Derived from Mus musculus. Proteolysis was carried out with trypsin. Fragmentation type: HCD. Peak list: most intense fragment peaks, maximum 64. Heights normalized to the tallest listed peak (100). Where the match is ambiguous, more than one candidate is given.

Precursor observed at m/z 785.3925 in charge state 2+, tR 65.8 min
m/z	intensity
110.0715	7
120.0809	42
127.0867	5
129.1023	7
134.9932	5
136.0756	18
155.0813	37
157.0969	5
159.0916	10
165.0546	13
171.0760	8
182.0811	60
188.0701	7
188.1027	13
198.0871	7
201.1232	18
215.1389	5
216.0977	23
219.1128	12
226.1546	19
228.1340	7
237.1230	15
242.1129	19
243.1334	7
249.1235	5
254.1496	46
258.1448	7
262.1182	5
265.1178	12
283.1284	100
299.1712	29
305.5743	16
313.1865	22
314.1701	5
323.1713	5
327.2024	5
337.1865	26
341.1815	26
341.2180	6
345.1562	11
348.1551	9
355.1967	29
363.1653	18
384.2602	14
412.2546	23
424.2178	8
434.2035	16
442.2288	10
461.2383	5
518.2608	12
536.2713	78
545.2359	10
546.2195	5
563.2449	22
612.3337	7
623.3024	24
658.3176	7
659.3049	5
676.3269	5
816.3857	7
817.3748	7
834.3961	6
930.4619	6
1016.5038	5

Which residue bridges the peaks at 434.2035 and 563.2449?
The residue matching the gap of 129.0414 is glutamate (E), residue mass 129.0426.

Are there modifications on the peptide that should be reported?
No modifications to list.

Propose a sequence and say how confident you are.
NTFAEITGLSPGVTY (0.99)

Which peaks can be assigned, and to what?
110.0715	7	?
120.0809	42	Imm-F
127.0867	5	internal PG-CO
129.1023	7	internal GV-CO
134.9932	5	?
136.0756	18	Imm-Y
155.0813	37	internal PG
157.0969	5	internal GV
159.0916	10	?
165.0546	13	?
171.0760	8	?
182.0811	60	y1
188.0701	7	?
188.1027	13	a2
198.0871	7	b2-H2O
201.1232	18	internal LS
215.1389	5	internal IT
216.0977	23	b2
219.1128	12	internal FA
226.1546	19	?
228.1340	7	?
237.1230	15	?
242.1129	19	internal SPG
243.1334	7	internal EI
249.1235	5	internal TF
254.1496	46	internal PGV
258.1448	7	internal GLS
262.1182	5	?
265.1178	12	y2-H2O
283.1284	100	y2
299.1712	29	?
305.5743	16	?
313.1865	22	?
314.1701	5	internal AEI
323.1713	5	?
327.2024	5	?
337.1865	26	?
341.1815	26	internal SPGV
341.2180	6	?
345.1562	11	b3-H2O
348.1551	9	internal FAE
355.1967	29	internal GLSP
363.1653	18	b3
384.2602	14	?
412.2546	23	?
424.2178	8	?
434.2035	16	b4
442.2288	10	?
461.2383	5	internal FAEI
518.2608	12	y5-H2O
536.2713	78	y5
545.2359	10	b5-H2O
546.2195	5	b5-NH3
563.2449	22	b5
612.3337	7	?
623.3024	24	y6
658.3176	7	b6-H2O
659.3049	5	b6-NH3
676.3269	5	b6
816.3857	7	b8-H2O
817.3748	7	b8-NH3
834.3961	6	b8
930.4619	6	b9-NH3
1016.5038	5	b10-H2O

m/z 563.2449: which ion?
The peak at m/z 563.2449 belongs to b5, i.e. the first 5 residues (NTFAE), charge 1+.

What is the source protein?
Fibronectin (Fn1, P11276), residues 958 to 972.